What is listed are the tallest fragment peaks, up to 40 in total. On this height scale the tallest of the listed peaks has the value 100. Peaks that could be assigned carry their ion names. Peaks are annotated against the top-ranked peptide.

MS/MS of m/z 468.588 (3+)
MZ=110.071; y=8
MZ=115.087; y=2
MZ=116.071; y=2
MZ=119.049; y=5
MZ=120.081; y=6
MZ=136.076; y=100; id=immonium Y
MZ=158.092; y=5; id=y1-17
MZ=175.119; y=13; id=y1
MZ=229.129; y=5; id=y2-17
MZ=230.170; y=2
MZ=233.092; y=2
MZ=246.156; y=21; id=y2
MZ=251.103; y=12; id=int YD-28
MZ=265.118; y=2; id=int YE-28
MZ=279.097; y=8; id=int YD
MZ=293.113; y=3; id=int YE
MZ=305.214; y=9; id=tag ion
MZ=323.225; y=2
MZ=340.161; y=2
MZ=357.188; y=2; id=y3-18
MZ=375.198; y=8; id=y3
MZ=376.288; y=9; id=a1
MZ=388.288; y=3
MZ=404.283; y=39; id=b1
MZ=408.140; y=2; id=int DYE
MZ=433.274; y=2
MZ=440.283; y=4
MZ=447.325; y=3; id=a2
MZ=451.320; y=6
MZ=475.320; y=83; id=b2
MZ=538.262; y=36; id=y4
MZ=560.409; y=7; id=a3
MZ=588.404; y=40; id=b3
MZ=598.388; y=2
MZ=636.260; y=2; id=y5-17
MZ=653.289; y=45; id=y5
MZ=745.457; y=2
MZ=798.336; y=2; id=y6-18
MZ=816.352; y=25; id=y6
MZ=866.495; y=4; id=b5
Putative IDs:
#1 (tmtpro)-VALYDYEAR | 0.99
PTMs: a TMTpro tag on the N-terminus
Monoisotopic mass: 1402.7417 Da
Intensity explained: 90%
Bonds covered: 8 of 8
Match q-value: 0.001
Peptide ends: one end was not made by the enzyme
Residues whose order the peaks leave open: none

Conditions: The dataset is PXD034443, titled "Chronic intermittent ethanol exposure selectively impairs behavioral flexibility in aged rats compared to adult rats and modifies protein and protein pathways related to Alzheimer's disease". This one is from Rattus norvegicus. The sample: material: hippocampus; time: young adult (8 weeks old at start); tmt mix: ethanol gavage and water gavage rats; fraction: 23. Protein cleavage by trypsin. For these measurements the instrument was Q Exactive HF.